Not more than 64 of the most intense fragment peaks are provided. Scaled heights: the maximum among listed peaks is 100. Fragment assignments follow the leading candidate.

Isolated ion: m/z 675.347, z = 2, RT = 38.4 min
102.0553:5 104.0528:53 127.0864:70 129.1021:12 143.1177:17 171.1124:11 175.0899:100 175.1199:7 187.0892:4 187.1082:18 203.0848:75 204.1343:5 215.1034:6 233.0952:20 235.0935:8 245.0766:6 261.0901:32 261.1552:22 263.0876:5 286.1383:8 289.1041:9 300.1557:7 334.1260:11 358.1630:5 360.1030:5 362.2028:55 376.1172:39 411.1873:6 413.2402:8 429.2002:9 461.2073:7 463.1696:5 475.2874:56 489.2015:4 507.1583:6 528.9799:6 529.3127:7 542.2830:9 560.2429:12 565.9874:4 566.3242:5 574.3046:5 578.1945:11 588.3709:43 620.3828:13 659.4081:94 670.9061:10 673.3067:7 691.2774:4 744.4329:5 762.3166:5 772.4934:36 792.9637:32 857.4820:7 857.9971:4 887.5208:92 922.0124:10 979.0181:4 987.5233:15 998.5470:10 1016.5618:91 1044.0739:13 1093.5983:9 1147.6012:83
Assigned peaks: y2 (204.13), y3 (261.16), y4 (362.20), y5 (475.29), y6 (588.37), y7 (659.41), y8 (772.49), y9 (887.52), y10 (1016.56), y11 (1147.60), y11(2+) (574.30), b2 (203.08), b3 (334.13), b4 (463.17), b5 (578.19), b6 (691.28), b7 (762.32), y1-18 (129.10), y2-17 (187.11), y10-18 (998.55), a2 (175.09), ME-28 internal (233.10), MM-28 internal (235.09), ED internal (245.08), ME internal (261.09), MM internal (263.09), DIA internal (300.16), EDI internal (358.16), MED internal (376.12), DIAI internal (413.24), EDIA internal (429.20), MEDI internal (489.20), MMED internal (507.16), imm(E) (102.06), imm(M) (104.05)
Top hit: AMMEDIAILTGGK
Match confidence: 0.99
Molecular formula: C57H100N14O19S2; Monoisotopic mass: 1348.6731 Da; Bonds covered: 10 of 12; Source protein: Chaperonin GroEL (groEL, B2UKV8); Location: 286-298; Neutral mass: 1348.679 Da

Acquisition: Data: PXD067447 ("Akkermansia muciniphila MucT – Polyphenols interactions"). The analysed material came from Akkermansia muciniphila ATCC BAA-835. Sample conditions: strain: MucT (ATCC BAA-835); material: cells; medium: basal medium; treatment: vehicle control; time: 21 h. The protein sample was treated with trypsin for digestion. Mass spectrometer: Orbitrap Exploris 480. Fragmentation method: HCD.